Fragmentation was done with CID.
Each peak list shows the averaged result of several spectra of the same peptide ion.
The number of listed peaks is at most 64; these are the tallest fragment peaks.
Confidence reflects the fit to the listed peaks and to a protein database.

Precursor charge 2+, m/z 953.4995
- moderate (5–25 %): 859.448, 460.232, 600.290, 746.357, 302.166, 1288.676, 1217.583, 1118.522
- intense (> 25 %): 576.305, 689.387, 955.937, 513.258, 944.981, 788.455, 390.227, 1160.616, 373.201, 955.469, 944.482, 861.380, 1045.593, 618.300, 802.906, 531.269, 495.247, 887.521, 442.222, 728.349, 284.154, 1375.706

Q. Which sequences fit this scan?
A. STIASASQDGTVVIWTAAK 99%

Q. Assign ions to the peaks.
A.
- y5, 576.305
- y6, 689.387
- b6-H2O, 513.258
- parent-NH3++, 944.981
- y7, 788.455
- y4, 390.227
- y11, 1160.616
- b4, 373.201
- parent-H2O++, 944.482
- b9, 861.380
- y10, 1045.593
- b7, 618.300
- y16++, 802.906
- b6, 531.269
- y8, 887.521
- b5-H2O, 442.222
- b8-H2O, 728.349
- b3-H2O, 284.154
- y13, 1375.706
- y17++, 859.448
- b5, 460.232
- b7-H2O, 600.290
- b8, 746.357
- b3, 302.166
- y12, 1288.676
- b13, 1217.583
- b12, 1118.522

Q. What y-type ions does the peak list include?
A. y4, y5, y6, y7, y8, y10, y11, y12, y13, y16 and y17.

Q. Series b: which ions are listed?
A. b3, b4, b5, b6, b7, b8, b9, b12 and b13.

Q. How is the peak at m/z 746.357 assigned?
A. m/z 746.357, ion b8, the first 8 residues (STIASASQ), charge 1+.